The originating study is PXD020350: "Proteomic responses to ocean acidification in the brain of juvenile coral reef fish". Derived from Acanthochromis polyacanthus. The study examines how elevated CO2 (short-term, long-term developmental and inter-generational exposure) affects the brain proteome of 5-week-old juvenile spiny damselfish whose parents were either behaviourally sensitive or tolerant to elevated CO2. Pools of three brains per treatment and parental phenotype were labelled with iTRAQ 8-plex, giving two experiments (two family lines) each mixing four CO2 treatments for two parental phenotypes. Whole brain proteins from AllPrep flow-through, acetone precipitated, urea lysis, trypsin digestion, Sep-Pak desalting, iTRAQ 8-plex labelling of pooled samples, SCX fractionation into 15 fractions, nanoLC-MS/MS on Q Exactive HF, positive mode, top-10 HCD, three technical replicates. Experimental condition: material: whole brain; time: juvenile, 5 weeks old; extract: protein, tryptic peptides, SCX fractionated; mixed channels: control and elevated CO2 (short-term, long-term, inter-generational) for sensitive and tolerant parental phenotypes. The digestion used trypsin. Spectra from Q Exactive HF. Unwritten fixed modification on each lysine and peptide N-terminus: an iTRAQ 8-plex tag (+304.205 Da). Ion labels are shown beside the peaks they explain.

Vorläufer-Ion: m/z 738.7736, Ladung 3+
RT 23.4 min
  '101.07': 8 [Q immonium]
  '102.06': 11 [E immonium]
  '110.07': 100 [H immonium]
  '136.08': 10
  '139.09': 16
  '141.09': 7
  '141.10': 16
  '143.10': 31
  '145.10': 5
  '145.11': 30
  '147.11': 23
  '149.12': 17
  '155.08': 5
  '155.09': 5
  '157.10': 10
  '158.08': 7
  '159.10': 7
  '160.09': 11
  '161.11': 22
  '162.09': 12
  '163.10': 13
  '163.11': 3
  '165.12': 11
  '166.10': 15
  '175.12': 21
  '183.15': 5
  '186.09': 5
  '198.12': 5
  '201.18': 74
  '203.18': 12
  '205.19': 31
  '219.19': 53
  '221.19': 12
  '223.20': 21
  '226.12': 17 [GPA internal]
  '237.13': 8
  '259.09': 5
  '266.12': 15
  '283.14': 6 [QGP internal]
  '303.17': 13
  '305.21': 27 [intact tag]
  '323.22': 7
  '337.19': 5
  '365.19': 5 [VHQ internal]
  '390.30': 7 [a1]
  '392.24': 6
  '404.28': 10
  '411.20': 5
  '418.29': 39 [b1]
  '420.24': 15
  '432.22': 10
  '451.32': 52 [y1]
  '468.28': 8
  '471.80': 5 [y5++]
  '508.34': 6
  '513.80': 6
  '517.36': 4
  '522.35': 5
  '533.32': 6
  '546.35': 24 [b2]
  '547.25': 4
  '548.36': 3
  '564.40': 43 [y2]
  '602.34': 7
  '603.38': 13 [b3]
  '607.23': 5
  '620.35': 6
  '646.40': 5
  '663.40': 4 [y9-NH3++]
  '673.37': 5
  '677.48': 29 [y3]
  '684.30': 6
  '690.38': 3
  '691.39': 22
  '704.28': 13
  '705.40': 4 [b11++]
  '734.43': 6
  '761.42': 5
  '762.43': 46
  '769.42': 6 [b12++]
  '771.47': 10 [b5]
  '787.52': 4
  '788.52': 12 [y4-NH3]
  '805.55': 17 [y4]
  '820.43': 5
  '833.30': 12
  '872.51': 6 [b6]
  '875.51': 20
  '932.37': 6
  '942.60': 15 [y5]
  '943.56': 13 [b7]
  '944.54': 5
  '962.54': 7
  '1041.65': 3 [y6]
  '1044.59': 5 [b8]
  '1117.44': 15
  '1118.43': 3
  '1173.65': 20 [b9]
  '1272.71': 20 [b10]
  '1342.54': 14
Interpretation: LQGPATATEVHQILK - 0.99
Chemical formula: C85[13C]14H168N26[15N]2O28 | Monoisotopic mass: 2213.2993 Da | Share of listed intensity explained: 37% | Protein: Glycerol-3-phosphate dehydrogenase [NAD(+)] (A0A3Q1FTR8) | Location: 299-313 | Species: Acanthochromis polyacanthus | Measured neutral mass: 2213.299 Da | Order not fixed by the main ion series: P4-A5